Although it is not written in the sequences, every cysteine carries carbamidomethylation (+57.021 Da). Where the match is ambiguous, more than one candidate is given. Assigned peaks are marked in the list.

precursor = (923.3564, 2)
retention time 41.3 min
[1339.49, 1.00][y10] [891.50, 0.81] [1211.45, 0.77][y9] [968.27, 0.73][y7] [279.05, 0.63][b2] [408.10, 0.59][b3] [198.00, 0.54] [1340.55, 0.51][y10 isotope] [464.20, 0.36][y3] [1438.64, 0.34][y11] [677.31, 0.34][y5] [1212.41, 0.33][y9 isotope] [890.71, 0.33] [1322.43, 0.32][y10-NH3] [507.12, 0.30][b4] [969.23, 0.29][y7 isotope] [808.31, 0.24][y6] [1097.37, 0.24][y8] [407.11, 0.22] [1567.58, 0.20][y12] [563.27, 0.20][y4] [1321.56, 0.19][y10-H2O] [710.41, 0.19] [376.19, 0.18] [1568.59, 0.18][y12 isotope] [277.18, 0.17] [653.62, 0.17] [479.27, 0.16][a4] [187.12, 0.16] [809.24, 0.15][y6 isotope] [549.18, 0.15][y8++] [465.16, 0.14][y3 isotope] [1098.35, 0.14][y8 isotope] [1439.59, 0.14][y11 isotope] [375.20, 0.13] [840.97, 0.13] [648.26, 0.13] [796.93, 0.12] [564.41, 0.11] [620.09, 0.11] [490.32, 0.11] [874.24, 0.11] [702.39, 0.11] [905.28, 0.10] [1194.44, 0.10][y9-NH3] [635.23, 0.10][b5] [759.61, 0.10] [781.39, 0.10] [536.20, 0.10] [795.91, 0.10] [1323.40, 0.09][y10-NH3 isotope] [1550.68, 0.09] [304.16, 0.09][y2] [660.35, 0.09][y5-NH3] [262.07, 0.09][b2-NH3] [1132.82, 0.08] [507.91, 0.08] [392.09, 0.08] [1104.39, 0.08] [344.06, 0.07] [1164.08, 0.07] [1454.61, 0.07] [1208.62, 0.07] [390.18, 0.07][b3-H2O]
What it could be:
1. MM[+15.9949]EVQNECMNVCER: 0.75
2. M[+15.9949]MEVQNECMNVCER: 0.25
Protein match: Beta-crystallin B1 (crybb1, Q6DGZ8)
Taxon: Danio rerio
Observed mass: 1844.698 Da

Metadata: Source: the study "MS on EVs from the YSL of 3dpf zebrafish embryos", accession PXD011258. Origin (species): Danio rerio. Sample details: material: extracellular vesicles. The protein sample was treated with trypsin for digestion. Precursors were fragmented using HCD; instrument: LTQ Orbitrap. The fragment scans are low resolution (about ±0.5 m/z).